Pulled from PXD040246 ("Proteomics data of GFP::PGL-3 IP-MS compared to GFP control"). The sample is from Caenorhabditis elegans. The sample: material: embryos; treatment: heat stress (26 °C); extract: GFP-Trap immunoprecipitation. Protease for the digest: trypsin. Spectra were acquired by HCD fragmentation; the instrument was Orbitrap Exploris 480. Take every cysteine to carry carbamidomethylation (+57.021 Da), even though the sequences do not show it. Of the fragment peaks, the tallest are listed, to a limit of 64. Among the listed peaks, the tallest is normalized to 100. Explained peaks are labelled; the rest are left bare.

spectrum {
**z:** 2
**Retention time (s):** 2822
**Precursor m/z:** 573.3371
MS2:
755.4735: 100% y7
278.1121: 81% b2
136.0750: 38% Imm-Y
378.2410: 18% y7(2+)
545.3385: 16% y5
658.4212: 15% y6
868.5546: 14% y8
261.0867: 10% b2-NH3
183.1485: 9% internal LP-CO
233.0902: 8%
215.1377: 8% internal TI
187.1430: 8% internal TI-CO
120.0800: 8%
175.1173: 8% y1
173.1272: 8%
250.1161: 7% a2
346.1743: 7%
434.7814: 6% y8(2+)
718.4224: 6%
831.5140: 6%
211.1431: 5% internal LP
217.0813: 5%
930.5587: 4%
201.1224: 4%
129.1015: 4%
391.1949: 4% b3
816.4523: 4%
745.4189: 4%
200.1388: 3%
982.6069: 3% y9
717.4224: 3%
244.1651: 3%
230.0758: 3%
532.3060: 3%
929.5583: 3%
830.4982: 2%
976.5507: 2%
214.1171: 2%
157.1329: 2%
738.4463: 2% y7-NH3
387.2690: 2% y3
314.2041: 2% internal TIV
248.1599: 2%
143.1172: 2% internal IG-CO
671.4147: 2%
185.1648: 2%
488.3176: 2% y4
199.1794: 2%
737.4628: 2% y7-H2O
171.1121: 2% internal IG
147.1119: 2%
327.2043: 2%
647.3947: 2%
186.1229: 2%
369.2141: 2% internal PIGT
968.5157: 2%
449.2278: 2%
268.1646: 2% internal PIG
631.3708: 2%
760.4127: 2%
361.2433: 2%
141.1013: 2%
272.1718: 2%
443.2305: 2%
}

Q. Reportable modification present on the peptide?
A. The answer is no.

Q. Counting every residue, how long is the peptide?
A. It contains 10 residues.

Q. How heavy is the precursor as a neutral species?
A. Taking the proton mass 1.00728 off the m/z and then multiplying by 2 gives 1144.660 Da.

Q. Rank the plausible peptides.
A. {"YNLPIGTIVR": "99%"}

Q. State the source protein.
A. Autophagy-related protein 11 C-terminal domain-containing protein (epg-7, Q22342), residues 1308 to 1317.

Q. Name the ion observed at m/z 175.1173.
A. m/z 175.1173 = y1; the last residue (R), charge 1+.

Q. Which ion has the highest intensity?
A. The peak at m/z 755.4735 is y7: the last 7 residues (PIGTIVR), charge 1+.

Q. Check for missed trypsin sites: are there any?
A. Zero.